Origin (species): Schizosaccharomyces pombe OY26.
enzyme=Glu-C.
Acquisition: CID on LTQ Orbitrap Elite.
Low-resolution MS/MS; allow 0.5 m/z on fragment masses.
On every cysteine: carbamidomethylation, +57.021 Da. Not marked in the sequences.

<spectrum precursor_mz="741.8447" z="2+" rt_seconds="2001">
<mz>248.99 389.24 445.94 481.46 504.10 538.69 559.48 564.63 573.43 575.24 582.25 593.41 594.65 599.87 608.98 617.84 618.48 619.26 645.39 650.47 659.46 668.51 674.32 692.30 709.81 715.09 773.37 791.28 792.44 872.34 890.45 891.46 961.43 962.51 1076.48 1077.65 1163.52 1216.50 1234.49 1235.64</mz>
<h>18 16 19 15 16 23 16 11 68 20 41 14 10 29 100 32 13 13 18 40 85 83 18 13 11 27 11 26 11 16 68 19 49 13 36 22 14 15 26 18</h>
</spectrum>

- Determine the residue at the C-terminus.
  Glutamate, E.

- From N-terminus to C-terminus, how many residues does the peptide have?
  Residue count: 14.

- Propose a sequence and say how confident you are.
  VSHTHTQVADSATE (prob. 99%)

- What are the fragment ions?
  248.99: y2 +TE
791.28: b7
890.45: b8 +V
961.43: b9 +A
1076.48: b10 +D
538.69: b10++
1163.52: b11 +S
582.25: b11++
1234.49: b12 +A
617.84: b12++
668.51: b13++ +T
504.10: y5-H2O
575.24: y6-H2O
674.32: y7-H2O
645.39: b6-H2O
773.37: b7-H2O
872.34: b8-H2O
1216.50: b12-H2O
692.30: y7 or y13++
792.44: b7 iso1
891.46: b8 iso1
962.51: b9 iso1
1077.65: b10 iso1
1235.64: b12 iso1